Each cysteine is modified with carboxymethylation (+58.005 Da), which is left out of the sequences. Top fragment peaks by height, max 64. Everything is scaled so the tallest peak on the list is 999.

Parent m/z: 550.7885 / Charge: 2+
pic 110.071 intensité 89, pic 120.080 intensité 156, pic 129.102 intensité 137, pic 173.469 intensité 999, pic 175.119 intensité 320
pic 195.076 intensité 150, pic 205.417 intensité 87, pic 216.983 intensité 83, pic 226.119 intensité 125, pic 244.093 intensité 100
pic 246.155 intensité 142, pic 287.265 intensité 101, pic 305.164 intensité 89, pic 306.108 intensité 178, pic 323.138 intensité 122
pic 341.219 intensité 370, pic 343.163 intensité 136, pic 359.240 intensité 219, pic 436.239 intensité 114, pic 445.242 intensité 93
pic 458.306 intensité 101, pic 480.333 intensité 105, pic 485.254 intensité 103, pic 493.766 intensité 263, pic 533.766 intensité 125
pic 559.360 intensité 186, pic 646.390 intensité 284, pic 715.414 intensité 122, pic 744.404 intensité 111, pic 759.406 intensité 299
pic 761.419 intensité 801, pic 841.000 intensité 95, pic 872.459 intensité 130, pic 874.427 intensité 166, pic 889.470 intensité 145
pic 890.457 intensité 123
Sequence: NPQN(deam)STVLAR (prob. 0.99)
Mass error: +0.2 ppm
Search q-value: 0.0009
Source protein: Treacle protein (TCOF1, Q13428)
Position in protein: 833-842
Neutral mass: 1099.562 Da
Residues the ladder does not order: none
Annotated peaks: 761.419 y7; 175.119 y1; 646.390 y6; 493.766 y9^2+; 359.240 y3; 559.360 y5; 195.076 b2-NH3; 889.470 y8; 246.155 y2; 872.459 y8-NH3; 226.119 PQ internal; 323.138 b3-NH3; 436.239 y8-H2O^2+; 485.254 y9-NH3^2+; 458.306 y4; 244.093 QN(deam) internal; 445.242 y8^2+

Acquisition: The origin of the sample is Homo sapiens. Sample details: material: immortalized podocytes, streptavidin pulldown. Enzyme: trypsin. Analysis was carried out on Orbitrap Fusion.